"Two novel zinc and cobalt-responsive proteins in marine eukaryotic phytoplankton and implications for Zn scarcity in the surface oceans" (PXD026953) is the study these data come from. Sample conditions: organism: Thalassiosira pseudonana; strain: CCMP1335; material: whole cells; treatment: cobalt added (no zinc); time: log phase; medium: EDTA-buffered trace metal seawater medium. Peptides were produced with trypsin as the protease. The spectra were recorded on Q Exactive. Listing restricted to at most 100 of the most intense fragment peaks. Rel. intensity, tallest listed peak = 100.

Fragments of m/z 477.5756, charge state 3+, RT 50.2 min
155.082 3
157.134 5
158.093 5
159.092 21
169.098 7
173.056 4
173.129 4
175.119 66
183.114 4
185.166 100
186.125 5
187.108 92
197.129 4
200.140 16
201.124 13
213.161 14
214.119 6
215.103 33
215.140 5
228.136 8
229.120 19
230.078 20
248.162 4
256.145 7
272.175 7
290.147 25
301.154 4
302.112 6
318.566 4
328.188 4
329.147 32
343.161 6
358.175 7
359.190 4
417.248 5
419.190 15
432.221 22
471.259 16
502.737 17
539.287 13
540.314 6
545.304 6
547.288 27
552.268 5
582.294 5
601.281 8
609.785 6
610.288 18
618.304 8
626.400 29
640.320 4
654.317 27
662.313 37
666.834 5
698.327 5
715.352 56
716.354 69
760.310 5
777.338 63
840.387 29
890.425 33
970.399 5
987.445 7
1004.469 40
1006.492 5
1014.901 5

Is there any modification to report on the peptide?
Negative.

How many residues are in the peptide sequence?
Length: 12 residues.

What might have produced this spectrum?
VIDVNLDDKEDR
Confidence: firm, 99%

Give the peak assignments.
158.09 [y1-NH3]; 175.12 [y1]; 185.17 [a2]; 186.13 [VN-CO internal]; 187.11 [DV-CO internal]; 200.14 [NL-CO internal]; 201.12 [ID-CO internal]; 213.16 [b2]; 214.12 [VN internal]; 215.10 [DV internal]; 228.14 [NL internal]; 229.12 [ID internal]; 290.15 [y2]; 328.19 [b3]; 329.15 [DVN internal]; 343.16 [NLD internal]; 419.19 [y3]; 502.74 [y8++]; 547.29 [y4]; 552.27 [y9++]; 609.79 [y10++]; 662.31 [y5]; 760.31 [y6-NH3]; 777.34 [y6]; 890.43 [y7]; 987.45 [y8-NH3]; 1004.47 [y8]
Another precursor seems to contribute: IKNDIQPWQER, charge 3, m/z 476.25; its peaks: 432.22 [y3]; 471.26 [b4]; 618.30 [y4]; 715.35 [y5]